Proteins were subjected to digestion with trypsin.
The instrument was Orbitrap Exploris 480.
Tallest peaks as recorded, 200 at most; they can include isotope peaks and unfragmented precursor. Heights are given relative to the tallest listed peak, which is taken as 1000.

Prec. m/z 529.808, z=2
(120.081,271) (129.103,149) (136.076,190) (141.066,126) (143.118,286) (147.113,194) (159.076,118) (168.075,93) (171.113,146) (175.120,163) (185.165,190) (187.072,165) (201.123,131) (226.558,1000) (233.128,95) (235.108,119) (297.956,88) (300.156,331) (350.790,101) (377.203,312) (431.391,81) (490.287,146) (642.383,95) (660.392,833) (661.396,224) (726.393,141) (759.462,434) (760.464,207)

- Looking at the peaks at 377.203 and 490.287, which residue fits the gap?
  Between the peaks lies a gap of 113.084, matching leucine or isoleucine (L/I), for which the residue mass is 113.084.

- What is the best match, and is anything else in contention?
  ADIVGIITEK (99%)

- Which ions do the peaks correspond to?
  y1-H2O: 129.103
internal GI-CO: 143.118
y1: 147.113
a2: 159.076
internal GI: 171.113
b2: 187.072
b3: 300.156
y3: 377.203
y4: 490.287
y6-H2O: 642.383
y6: 660.392
y6 isotope: 661.396
y7: 759.462
y7 isotope: 760.464

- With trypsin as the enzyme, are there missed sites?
  No.